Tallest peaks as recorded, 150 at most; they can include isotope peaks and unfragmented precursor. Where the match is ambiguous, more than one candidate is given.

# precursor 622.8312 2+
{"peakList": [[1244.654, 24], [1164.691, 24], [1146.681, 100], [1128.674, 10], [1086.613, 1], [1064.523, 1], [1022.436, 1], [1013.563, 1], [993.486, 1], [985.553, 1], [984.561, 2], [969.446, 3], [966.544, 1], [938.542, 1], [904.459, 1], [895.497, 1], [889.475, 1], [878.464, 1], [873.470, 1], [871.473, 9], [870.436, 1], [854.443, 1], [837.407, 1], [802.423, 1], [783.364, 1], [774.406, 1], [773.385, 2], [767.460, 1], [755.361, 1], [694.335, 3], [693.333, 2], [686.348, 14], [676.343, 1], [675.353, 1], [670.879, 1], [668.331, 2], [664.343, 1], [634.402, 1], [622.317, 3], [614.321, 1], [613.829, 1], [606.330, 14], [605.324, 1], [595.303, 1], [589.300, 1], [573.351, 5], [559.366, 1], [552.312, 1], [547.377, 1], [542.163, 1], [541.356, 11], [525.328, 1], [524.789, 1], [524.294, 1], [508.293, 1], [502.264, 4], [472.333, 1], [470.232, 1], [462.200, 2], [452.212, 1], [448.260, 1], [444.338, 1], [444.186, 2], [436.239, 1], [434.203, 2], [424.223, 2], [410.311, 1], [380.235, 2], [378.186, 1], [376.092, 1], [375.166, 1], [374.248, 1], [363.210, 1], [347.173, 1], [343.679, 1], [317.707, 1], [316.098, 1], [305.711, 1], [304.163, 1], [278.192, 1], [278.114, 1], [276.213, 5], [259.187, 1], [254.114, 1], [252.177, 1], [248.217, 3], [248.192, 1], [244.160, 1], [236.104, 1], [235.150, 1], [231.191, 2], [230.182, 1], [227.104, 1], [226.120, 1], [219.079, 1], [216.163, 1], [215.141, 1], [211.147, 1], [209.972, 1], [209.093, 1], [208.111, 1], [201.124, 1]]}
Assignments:
y2 +AR(+6.02)	252.177
y3 +Q	380.235
y5 +PE	606.330
y8 +PVS(+79.97)	969.446
b2 +R(+6.02)I	276.213
b4 +PV	472.333
b8	993.486
b9 +A	1064.523
y2-NH3	235.150
y3-NH3	363.210
y5-NH3	589.300
y6-H3PO4	675.353
y8-H3PO4	871.473
y8-H3PO4++	436.239
y9-H3PO4	984.561
b2-NH3	259.187
b5-H3PO4	541.356
b8-H3PO4++	448.260
b9-H3PO4	966.544
a2	248.217
a4	444.338
prec-H2O++	613.829
prec-NH3++	614.321
prec	1244.654
Top candidate: R(+6.02)IPVS(+79.97)PEQAR(+6.02)
Estimated confidence: 99%
Calculated monoisotopic mass: 1243.6477 Da
Explained intensity: 28%
Bond coverage: 6 of 9
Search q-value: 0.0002
From protein: Actin-related protein 8 (ACTR8, Q9H981)
Position in protein: 128-137
Organism: Homo sapiens
Order not fixed by the main ion series: R1-I2, P3-V4, P6-E7

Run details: Organism: Homo sapiens. Cleavage enzyme: trypsin. Spectra from Q Exactive HF-X. Fragment peaks have been charge-reduced to 1+ wherever their charge could be determined.